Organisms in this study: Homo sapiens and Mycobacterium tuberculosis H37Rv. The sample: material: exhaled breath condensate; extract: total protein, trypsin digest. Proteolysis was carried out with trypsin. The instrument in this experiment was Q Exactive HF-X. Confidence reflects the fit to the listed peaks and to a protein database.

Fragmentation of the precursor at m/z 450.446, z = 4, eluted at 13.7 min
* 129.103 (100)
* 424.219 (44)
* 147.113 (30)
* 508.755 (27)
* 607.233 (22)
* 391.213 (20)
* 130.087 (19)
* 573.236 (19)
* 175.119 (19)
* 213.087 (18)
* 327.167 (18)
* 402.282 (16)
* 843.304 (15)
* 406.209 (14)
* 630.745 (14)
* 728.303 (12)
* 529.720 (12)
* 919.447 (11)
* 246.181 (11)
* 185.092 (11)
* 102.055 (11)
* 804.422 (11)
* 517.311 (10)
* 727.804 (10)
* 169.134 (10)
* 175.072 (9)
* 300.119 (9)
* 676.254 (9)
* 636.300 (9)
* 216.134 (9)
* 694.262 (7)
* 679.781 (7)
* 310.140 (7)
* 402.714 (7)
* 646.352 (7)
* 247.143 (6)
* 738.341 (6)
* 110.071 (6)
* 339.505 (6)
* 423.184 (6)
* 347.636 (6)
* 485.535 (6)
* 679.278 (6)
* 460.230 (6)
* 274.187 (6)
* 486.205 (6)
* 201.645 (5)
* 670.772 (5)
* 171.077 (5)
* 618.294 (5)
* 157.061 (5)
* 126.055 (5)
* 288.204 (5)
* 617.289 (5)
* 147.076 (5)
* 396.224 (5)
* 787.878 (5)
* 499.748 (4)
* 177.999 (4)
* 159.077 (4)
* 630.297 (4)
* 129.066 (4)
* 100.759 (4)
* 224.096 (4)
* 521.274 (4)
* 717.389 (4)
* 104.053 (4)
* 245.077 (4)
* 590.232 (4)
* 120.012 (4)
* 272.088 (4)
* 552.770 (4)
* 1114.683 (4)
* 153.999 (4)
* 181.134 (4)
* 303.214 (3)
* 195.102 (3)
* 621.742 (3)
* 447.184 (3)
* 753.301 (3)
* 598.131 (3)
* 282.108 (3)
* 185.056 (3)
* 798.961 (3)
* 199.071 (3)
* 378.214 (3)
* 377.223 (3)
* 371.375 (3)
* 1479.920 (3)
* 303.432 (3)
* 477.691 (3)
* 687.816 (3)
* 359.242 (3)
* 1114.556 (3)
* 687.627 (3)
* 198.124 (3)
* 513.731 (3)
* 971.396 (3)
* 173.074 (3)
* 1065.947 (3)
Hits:
1. ESKPPDSSKDEC[Cysteinyl]MVK (confidence 0.90)
Modified residues: cysteinylation on C12; Formula: C71H119N19O29S3; Monoisotopic mass: 1797.7583 Da; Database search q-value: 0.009; Organism: Bos taurus; Order not shown by the fragments: E1-K3, D10-E11
Fragment ions: y1 (147.113), y2 (246.181), y3 (377.223), y4^2 (300.119), y6 (843.304), y7 (971.396), y7^2 (486.205), y8^2 (529.720), y9^2 (573.236), y10^2 (630.745), y11^2 (679.278), y12^2 (727.804), y12^3 (485.535), y1-18 (129.103), y1-17 (130.087), y7-17^2 (477.691), y10-18^2 (621.742), y11-17^2 (670.772), b2-18 (199.071), b3-18 (327.167), b4-18 (424.219), b5-18 (521.274), b6-18 (636.300), a1 (102.055), int. PPD (310.140), int. DEC[Cysteinyl]M (598.131), immonium M (104.053), y11^2 13C (679.781), y12^2 13C (728.303)